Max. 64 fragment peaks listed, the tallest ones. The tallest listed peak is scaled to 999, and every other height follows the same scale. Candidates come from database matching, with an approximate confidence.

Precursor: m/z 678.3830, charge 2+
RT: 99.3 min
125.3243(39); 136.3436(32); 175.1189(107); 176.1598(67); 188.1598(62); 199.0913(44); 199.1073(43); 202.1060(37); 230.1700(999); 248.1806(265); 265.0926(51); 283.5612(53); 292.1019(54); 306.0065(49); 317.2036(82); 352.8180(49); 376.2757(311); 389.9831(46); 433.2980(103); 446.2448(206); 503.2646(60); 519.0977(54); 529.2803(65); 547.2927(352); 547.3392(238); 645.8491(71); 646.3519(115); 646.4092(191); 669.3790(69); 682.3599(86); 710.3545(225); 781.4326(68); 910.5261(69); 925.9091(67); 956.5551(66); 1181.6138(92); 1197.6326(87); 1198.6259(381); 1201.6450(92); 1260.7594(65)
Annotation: {"whole tag": 230.1700, "b1+": 317.2036, "y1+": 376.2757, "y2+": 433.2980, "b2+": 446.2448, "b3-H2O+": 529.2803, "b3+": 547.2927, "y3+": 547.3392, "y4+": 646.4092, "p-H2O++": 669.3790, "a4+": 682.3599, "b4+": 710.3545, "y6+": 910.5261}
Peptide call: (tmt)-SETYVNGK(tmt)
Est. probability: 0.99
Formula: C54[13C]8H100N12[15N]2O19
Calculated monoisotopic mass: 1354.7498 Da
Error: +1.2 ppm
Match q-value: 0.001
Protein match: Kinesin-like protein KIF1B (KIF1B, O60333)
Protein positions: 603-610

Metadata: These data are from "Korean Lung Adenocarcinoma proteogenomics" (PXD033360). The sample under study is from Homo sapiens. The protein sample was treated with trypsin for digestion. The spectra come from Q Exactive, and fragmentation was by HCD.